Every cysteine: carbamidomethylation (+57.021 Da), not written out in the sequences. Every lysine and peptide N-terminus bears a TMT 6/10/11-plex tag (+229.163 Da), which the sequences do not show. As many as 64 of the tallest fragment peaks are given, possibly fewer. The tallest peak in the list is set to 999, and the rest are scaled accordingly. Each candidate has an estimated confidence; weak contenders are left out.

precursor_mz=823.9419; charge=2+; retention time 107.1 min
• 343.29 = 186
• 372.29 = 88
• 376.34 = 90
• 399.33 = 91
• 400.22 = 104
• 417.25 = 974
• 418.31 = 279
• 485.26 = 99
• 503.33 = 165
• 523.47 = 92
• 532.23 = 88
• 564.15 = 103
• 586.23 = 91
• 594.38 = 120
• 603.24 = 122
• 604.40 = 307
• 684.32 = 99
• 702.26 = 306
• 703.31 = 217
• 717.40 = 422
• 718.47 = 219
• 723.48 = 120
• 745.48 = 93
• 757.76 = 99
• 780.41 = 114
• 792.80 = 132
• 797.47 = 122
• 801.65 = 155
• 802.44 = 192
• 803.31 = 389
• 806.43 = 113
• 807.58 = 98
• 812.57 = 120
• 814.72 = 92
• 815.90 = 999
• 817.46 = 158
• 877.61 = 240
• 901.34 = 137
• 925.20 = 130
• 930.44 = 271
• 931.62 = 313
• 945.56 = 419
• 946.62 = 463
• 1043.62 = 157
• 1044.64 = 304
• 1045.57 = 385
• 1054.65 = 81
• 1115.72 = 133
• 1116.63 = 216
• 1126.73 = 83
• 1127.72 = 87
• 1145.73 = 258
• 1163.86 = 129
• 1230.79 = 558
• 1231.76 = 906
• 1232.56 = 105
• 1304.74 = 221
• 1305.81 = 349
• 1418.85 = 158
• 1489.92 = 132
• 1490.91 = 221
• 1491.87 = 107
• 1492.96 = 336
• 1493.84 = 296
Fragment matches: 815.90 -> parent-NH3²⁺; 417.25 -> y3; 1230.79 -> b9; 717.40 -> b4; 945.56 -> b6; 604.40 -> b3; 702.26 -> y6; 1044.64 -> b7; 418.31 -> y3 iso1; 930.44 -> y8; 1304.74 -> y11; 718.47 -> b4 iso1; 343.29 -> b1; 503.33 -> b2; 1043.62 -> y9; 1115.72 -> b8; 603.24 -> y5; 400.22 -> y3-NH3; 485.26 -> b2-H2O; 586.23 -> y5-NH3 or b3-H2O; 399.33 -> y3-H2O; 532.23 -> y4
Hits: {"LCTIVEVADQNR": "99%"}
Theoretical neutral mass: 1645.8660 Da; Precursor mass error: +1.9 ppm; Intensity explained: 45%; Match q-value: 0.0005; Protein match: 60 ribosomal protein L14 (PAPYR_418, A0ABQ8UZG2); Organism: Paratrimastix pyriformis; Precursor neutral mass: 1645.869 Da

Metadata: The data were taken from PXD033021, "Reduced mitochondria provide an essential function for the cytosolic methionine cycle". The sample was taken from Paratrimastix pyriformis. Experimental condition: material: cells; tmt channels: differential centrifugation subcellular fractions (LOPIT). Digestion was done with trypsin. Instrument used: Orbitrap Fusion. Fragmentation used: CID. Fragment masses are of low resolution, good to about 0.5 m/z.